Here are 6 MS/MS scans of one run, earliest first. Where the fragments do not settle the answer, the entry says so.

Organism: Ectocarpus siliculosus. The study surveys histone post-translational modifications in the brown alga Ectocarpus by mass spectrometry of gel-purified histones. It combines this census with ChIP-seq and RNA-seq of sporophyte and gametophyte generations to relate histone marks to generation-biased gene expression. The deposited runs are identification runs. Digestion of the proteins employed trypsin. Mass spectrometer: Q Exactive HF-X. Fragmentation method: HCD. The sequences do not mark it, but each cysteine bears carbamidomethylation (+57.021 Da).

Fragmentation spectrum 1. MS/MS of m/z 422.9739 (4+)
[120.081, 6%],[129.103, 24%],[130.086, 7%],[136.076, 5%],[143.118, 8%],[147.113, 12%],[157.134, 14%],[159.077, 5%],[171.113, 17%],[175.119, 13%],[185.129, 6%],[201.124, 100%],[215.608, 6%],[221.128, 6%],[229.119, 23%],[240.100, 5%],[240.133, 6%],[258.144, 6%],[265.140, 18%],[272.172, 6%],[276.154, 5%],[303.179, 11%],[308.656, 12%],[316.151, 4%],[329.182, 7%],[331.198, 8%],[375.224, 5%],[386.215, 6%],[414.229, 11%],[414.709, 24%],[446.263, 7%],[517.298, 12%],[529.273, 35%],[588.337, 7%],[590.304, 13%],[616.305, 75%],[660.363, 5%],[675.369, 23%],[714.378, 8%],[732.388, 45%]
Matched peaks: no ion series assigned
Proposed sequence: no reliable match

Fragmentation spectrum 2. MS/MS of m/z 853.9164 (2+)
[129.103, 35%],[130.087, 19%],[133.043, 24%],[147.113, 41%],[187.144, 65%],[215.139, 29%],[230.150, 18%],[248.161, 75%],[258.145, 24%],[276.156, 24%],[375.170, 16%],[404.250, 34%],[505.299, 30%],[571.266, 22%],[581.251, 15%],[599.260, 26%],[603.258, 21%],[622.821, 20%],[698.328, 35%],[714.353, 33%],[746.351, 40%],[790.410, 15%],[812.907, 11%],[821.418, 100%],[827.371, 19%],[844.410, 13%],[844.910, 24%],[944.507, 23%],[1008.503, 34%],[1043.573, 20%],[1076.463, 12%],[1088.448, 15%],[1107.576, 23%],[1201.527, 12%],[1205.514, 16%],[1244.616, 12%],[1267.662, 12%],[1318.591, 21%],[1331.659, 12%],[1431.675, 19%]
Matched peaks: y1 +K at 147.113, y2 +T at 248.161, y4 +GV at 404.250, y5 +T at 505.299, y9 at 1008.503, y10 +V at 1107.576, y11++ +H at 622.821, y12 +S at 1331.659, y13++ +C at 746.351, b2 +TI at 215.139, b3 +C at 375.170, b5 +SH at 599.260, b6 +V at 698.328, b7 +E at 827.371, b9 +NM[Oxidation] at 1088.448, b10 +I at 1201.527, y1-H2O at 129.103, y1-NH3 at 130.087, y2-H2O at 230.150, y9-CH4SO at 944.507, y10-CH4SO at 1043.573, y12-CH4SO at 1267.662, y13-CH4SO++ at 714.353, b5-H2O at 581.251, a2 at 187.144, a5 at 571.266, precursor-CH4SO++ at 821.418, precursor-H2O++ at 844.410, precursor-NH3++ at 844.910, int(TGV) at 258.145, Imm-C(cam) at 133.043
Proposed sequence: TICSHVENM[Oxidation]ITGVTK selected as M+1
Confidence: 99%
Next best: none found
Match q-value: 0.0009 | Protein: Large ribosomal subunit protein uL6 alpha-beta domain-containing protein (Esi_0010_0136, D8LC26) | Position in protein: 70-84 | Protein's organism: Ectocarpus siliculosus

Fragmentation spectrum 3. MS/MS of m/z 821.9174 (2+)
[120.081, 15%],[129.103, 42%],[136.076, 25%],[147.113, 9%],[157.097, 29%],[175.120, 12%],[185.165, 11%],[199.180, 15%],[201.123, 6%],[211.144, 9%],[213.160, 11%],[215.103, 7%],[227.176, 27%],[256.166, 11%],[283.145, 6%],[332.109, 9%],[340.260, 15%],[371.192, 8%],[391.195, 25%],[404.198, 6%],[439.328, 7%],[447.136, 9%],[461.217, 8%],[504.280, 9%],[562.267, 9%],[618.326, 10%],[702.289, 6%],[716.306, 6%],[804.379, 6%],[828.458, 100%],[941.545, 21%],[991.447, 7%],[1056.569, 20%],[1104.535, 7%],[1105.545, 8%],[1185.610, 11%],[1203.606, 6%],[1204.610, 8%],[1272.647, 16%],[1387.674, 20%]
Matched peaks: y3 +SRE at 391.195, y4 +I at 504.280, y5 +N at 618.326, y7 +PL at 828.458, y8 +L at 941.545, y9 +D at 1056.569, y10 +E at 1185.610, y11 +S at 1272.647, y12 +D at 1387.674, b2 +GV at 157.097, b3 +V at 256.166, b4 +D at 371.192, b7 +SED at 702.289, a2 at 129.103, int(IS) at 201.123, int(LP) at 211.144, int(VD) at 215.103, int(DSE) at 332.109, int(DSED) at 447.136
Proposed sequence: GVVDSEDLPLNISRE
Confidence: 99%
Next best: none found
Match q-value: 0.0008 | Protein: Heat shock protein 90 (HSP2, D7FJU9) | Position in protein: 370-384 | Protein's organism: Ectocarpus siliculosus

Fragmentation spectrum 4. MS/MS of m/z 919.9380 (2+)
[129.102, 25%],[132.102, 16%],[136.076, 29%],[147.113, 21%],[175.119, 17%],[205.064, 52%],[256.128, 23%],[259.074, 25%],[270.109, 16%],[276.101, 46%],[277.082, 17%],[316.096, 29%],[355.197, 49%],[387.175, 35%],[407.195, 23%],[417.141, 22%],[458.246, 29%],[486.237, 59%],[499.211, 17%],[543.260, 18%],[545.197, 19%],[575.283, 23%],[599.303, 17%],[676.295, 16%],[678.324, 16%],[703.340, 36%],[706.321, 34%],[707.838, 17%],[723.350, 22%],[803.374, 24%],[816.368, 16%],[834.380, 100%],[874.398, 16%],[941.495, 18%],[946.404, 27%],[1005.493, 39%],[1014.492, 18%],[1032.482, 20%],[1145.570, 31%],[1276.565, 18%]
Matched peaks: y1 +L at 132.102, y4 +M[Oxidation]GA at 407.195, y10 at 1005.493, b4 at 387.175, b5 +V at 486.237, b6 +G at 543.260, b7 +Y at 706.321, b8 +Q at 834.380, b10 +PT at 1032.482, b11 +L at 1145.570, y7-H2O at 676.295, y10-CH4SO at 941.495, b8-H2O at 816.368, a5 at 458.246, a7 at 678.324, int(PSA) at 256.128, int(M[Oxidation]GA) at 276.101, int(PSAV) at 355.197, int(PSAVGY) at 575.283, int(PTLGTE) at 599.303, Imm-Y at 136.076
Proposed sequence: MPSAVGYQPTLGTEM[Oxidation]GAL
Confidence: 99%
Next best: none found
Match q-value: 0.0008 | Protein: ATP synthase subunit beta, chloroplastic (atpB, D1J7B4) | Position in protein: 281-298 | Protein's organism: Ectocarpus siliculosus

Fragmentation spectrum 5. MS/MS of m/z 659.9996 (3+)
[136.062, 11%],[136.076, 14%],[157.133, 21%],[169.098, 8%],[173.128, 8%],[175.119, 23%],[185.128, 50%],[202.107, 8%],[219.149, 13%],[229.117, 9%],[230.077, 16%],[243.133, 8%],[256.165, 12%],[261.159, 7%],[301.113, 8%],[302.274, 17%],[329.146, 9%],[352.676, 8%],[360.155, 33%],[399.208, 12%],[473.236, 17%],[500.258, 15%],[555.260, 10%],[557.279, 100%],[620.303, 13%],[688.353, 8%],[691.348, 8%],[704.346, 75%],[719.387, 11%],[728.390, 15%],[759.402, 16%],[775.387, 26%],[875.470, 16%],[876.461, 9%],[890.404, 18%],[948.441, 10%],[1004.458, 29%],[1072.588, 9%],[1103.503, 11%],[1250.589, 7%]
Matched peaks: y1 +R at 175.119, y3 +AH[Oxidation] at 399.208, y4 +T at 500.258, y5 +G at 557.279, y6 +F at 704.346, y6++ at 352.676, y7 +A at 775.387, y8 +D at 890.404, y9 +N at 1004.458, y11 +FV at 1250.589, b2 +LA at 185.128, b3 +A at 256.165, b7 at 728.390, b8 +F at 875.470, a2 at 157.133, int(AP) at 169.098, int(DL) at 229.117, int(ND) at 230.077, int(LF) at 261.159, int(NDA) at 301.113, int(VND) at 329.146, int(PFD) at 360.155, int(PFDL) at 473.236, int(PFDLF) at 620.303
Proposed sequence: LAAPFDLFVNDAFGTAH[Oxidation]R
Confidence: 75%
Next best: none found

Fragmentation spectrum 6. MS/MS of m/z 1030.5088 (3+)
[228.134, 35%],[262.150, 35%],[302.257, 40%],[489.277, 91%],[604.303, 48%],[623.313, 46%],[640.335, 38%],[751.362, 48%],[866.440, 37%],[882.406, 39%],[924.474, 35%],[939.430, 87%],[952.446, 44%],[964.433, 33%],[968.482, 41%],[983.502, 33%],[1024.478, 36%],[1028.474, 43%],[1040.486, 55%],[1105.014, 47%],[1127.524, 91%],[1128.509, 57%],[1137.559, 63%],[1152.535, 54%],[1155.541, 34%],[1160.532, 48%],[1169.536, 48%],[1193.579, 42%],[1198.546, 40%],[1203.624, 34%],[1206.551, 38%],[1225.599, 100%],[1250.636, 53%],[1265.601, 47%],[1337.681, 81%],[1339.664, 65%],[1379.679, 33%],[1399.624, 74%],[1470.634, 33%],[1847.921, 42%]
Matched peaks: y8 at 964.433, y10 +LE at 1206.551, y18++ at 1105.014, y20++ +LQ at 1225.599, b6 at 640.335, y19-NH3++ at 1160.532, y20-CH4SO++ at 1193.579, b6-NH3 at 623.313, b12-NH3 at 1399.624, b21-H2O++ at 1203.624
Proposed sequence: ANLNNILQTW[Trp->Kynurenin]EDPEKILEQAVEDM[Oxidation]QK
Confidence: 35%
Next best: none found